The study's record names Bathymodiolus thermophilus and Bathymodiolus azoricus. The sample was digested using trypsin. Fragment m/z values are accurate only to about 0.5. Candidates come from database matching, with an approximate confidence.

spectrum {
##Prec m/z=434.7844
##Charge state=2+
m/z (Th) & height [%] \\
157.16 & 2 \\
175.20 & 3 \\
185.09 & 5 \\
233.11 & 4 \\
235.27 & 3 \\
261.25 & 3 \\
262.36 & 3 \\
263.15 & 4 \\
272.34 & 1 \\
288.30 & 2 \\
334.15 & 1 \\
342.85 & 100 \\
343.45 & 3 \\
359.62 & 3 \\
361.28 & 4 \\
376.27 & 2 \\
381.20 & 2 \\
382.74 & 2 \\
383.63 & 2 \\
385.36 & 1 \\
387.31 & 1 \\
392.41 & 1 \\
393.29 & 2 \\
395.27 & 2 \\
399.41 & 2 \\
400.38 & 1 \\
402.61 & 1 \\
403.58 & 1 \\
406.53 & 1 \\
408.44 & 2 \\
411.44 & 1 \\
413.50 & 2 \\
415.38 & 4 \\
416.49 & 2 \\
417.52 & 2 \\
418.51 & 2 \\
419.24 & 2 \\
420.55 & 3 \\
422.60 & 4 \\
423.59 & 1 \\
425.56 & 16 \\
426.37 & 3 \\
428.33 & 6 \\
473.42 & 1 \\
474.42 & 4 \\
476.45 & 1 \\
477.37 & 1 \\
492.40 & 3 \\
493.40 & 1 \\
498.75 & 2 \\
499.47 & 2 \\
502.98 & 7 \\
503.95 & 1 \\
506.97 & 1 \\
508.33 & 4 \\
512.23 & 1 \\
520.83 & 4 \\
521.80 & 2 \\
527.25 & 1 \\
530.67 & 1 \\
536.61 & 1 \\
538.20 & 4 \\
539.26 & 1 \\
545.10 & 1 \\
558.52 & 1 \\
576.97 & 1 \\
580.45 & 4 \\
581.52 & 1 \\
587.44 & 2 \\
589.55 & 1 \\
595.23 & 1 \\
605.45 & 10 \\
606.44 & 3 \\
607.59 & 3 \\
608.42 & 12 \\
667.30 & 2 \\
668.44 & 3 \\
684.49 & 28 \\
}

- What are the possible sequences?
    IAPLLVSR [99%]

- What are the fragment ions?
  175.20 = y1, 185.09 = b2, 342.85 = y6^2, 361.28 = y3, 425.56 = parent-H2O^2, 474.42 = y4, 508.33 = b5, 684.49 = y6